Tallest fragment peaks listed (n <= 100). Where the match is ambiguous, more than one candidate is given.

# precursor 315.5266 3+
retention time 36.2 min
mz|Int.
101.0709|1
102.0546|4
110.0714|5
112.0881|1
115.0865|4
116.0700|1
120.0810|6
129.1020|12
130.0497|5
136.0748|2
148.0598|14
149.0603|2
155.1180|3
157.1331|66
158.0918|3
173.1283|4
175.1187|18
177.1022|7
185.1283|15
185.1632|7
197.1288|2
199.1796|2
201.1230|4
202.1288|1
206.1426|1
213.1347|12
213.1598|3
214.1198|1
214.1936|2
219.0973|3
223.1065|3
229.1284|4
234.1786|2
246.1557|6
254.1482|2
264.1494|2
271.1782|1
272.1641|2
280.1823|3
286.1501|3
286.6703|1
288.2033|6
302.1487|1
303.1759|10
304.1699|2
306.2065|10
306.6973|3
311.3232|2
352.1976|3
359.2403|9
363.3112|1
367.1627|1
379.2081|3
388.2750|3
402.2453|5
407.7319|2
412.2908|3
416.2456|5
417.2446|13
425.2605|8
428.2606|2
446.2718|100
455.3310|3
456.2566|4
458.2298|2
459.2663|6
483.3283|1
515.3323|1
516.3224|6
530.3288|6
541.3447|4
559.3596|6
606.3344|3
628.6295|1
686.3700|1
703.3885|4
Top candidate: LKPFGVQR (good, 90%)
Molecular formula: C44H73N13O10
Matched intensity: 15%
Bond coverage: 7 of 7
Species: Cricetulus griseus
Neutral mass: 943.558 Da
Order not fixed by the main ion series: none
Assignments:
- imm(Q), 101.0709
- imm(R-NH3), 112.0881
- imm(F), 120.0810
- y1-NH3+, 158.0918
- y1+, 175.1187
- a2+, 214.1936
- b5++, 272.1641
- y2-NH3+, 286.1501
- y2+, 303.1759
- y6++, 352.1976
- y3+, 402.2453
- y7-NH3++, 407.7319
- y7++, 416.2456
- y4+, 459.2663
- y5+, 606.3344
- y6+, 703.3885

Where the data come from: The sample was sourced from Cricetulus griseus. Sample conditions: strain: CHO-K1 (monoclonal antibody producing); material: cells; medium: SFM-II; treatment: 37 °C (no shift). The peptides come from proteins digested with trypsin. Instrument: Orbitrap Eclipse (fragmentation by HCD).